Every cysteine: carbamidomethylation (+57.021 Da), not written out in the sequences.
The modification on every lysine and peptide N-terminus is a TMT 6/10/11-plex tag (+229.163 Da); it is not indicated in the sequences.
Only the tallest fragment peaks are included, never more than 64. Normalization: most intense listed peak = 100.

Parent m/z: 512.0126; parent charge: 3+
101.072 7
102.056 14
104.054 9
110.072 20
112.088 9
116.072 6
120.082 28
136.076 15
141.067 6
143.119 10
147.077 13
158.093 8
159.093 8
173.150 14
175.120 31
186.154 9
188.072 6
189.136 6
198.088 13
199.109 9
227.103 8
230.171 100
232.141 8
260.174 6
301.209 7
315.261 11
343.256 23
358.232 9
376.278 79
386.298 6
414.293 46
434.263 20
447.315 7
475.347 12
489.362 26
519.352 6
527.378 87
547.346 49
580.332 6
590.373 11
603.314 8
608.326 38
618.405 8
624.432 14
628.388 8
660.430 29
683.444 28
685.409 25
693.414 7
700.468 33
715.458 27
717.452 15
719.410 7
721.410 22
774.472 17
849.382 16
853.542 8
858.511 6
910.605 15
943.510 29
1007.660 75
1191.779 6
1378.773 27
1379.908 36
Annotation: 175.120 [y1]; 700.468 [y4]; 910.605 [y6]; 1007.660 [y7]; 1191.779 [y9]; 343.256 [b1]; 414.293 [b2]; 527.378 [b3]; 624.432 [b4]; 158.093 [y1-NH3]; 683.444 [y4-NH3]; 315.261 [a1]; 386.298 [a2]; 112.088 [R-NH3 immonium]; 230.171 [tag ion]
ID: IALPPIPAKR
Chance of being right: 0.99
Modifications: only the fixed ones
Chemical formula: C67[13C]8H130N16[15N]2O15
Error: -0.8 ppm
Share of listed intensity explained: 39%
Backbone bonds with an ion: 6 of 9
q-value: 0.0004
Organism: Cupriavidus necator
Measured neutral mass: 1533.016 Da

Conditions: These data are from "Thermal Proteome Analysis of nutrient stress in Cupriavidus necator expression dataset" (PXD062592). In terms of species, the sample is from Cupriavidus necator H16. Sample details: strain: H16; material: cells. Protein cleavage by trypsin. Note that the instrument was Q Exactive. Charge deconvolution was applied to those fragments whose charge was readable.